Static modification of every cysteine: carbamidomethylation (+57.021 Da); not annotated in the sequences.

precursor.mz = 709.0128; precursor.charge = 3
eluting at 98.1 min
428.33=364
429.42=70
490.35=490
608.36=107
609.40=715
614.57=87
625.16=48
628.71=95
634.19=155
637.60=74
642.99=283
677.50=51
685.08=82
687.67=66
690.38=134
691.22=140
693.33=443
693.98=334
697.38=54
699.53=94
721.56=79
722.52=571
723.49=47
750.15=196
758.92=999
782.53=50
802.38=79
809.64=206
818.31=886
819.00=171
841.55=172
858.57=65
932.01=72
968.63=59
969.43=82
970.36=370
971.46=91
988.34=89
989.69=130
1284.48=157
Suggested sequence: none found
Precursor neutral mass: 2124.017 Da

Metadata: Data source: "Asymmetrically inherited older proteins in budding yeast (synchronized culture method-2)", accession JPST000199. Sample organism: Saccharomyces cerevisiae. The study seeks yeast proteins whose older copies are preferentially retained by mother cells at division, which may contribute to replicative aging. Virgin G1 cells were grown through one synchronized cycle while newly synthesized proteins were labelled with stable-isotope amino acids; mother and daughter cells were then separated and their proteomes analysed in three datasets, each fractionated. Experimental condition: run type: fraction series; material: mother cells; time: one synchronized cell cycle from virgin G1 cells; fraction: 1. Protein cleavage by trypsin. Run on LTQ Orbitrap. Fragments were measured at unit resolution, so match them within 0.5 m/z.